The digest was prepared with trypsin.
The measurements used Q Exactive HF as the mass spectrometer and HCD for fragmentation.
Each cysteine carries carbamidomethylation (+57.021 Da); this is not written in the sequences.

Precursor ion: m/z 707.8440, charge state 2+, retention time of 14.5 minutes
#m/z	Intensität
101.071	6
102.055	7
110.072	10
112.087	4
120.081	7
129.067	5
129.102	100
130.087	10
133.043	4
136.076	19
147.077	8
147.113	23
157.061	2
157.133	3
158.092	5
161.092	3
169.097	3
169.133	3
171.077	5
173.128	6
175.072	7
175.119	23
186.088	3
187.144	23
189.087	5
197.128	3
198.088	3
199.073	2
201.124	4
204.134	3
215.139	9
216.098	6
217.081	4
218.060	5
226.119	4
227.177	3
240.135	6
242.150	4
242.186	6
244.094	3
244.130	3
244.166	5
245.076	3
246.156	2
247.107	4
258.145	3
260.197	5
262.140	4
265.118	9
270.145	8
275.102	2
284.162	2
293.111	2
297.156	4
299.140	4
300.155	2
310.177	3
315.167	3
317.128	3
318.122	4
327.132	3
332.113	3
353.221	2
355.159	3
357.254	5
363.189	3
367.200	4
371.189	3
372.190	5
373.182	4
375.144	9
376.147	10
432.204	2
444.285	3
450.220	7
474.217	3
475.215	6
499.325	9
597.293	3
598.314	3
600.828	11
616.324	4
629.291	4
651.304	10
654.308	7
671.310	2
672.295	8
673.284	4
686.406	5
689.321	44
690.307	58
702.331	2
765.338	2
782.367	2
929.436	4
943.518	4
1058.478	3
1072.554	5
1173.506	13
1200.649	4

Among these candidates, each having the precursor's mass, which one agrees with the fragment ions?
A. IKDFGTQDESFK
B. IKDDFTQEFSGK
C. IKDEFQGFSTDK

IKDEFQGFSTDK, candidate C.

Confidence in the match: 0.99
Assignments: imm Q 101.071 | imm E 102.055 | imm F 120.081 | y1-H2O 129.102 | y1-NH3 130.087 | y1 147.113 | b2 242.186 | y2-H2O 244.130 | y2 262.140 | y3 363.189 | b6-H2O^2+ 372.190 | y4 450.220 | y5 597.293 | y11^2+ 651.304 | y6 654.308 | y7-NH3 765.338 | y7 782.367 | y8 929.436 | y9 1058.478 | y10 1173.506